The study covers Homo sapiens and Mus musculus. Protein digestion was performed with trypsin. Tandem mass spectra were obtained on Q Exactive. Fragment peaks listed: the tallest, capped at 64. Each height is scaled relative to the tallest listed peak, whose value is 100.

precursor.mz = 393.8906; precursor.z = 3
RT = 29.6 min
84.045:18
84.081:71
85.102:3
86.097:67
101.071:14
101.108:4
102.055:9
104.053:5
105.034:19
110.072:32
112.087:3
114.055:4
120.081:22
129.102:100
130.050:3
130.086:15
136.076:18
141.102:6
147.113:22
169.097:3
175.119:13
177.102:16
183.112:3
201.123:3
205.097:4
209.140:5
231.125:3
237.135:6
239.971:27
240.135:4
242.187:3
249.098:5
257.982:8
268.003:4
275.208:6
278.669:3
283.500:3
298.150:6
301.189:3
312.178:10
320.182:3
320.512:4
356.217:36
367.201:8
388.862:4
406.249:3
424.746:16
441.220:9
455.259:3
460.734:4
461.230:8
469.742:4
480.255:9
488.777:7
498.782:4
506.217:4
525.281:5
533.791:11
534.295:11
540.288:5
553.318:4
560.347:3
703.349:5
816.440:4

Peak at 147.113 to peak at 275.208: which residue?
Observed 128.095, residue mass 128.095, matched to lysine (K).

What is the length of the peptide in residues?
A total of 9 residues.

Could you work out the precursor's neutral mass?
1178.650 Da, i.e. (m/z − 1.00728) × 3.

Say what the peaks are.
y1 at 147.11, y2 at 275.21, y3 at 406.25, y4 at 553.32, y7²⁺ at 469.74, y8²⁺ at 533.79, b2 at 242.19, y1-H2O at 129.10, y1-NH3 at 130.09, y7-H2O²⁺ at 460.73, y7-NH3²⁺ at 461.23, y8-NH3²⁺ at 525.28, Imm-E-H2O at 84.05, Imm-K-NH3 at 84.08, Imm-L/I at 86.10, Imm-Q at 101.07, Imm-K at 101.11, Imm-E at 102.06, Imm-M at 104.05, Imm-F at 120.08, y8²⁺ iso1 at 534.30

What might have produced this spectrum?
IKQEQFMKK
ID confidence: 99%
Runners-up: n/a

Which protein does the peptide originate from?
Small ribosomal subunit protein uS15m (MRPS15, P82914, Homo sapiens), residues 106 to 114.